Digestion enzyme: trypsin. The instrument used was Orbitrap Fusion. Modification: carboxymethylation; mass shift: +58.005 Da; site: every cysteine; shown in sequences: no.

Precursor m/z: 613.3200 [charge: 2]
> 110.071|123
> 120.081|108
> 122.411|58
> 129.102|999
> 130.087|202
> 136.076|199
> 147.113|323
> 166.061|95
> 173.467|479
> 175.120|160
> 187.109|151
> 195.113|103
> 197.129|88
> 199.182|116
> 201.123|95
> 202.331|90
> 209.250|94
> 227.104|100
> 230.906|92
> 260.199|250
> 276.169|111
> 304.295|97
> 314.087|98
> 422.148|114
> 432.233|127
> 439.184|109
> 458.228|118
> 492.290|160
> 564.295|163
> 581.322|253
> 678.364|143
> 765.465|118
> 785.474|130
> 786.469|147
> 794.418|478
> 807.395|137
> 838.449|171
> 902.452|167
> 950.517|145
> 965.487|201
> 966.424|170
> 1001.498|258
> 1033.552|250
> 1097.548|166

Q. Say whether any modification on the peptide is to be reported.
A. Yes. Present: oxidation on M2.

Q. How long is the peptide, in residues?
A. A total of 10 residues.

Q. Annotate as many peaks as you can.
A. 147.113 = y1 +K | 260.199 = y2 +I | 794.418 = y6 | 950.517 = y8 +GV | 1097.548 = y9 +M(ox) | 432.233 = b4 | 966.424 = b8 | 129.102 = y1-18 | 130.087 = y1-17 | 1033.552 = y9-64 | 902.452 = b8-64 | 581.322 = prec-64(2+) | 136.076 = imm Y

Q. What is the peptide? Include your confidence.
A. KM(ox)GVPYCIIK
Estimated confidence: very high, 99%
Not ruled out: -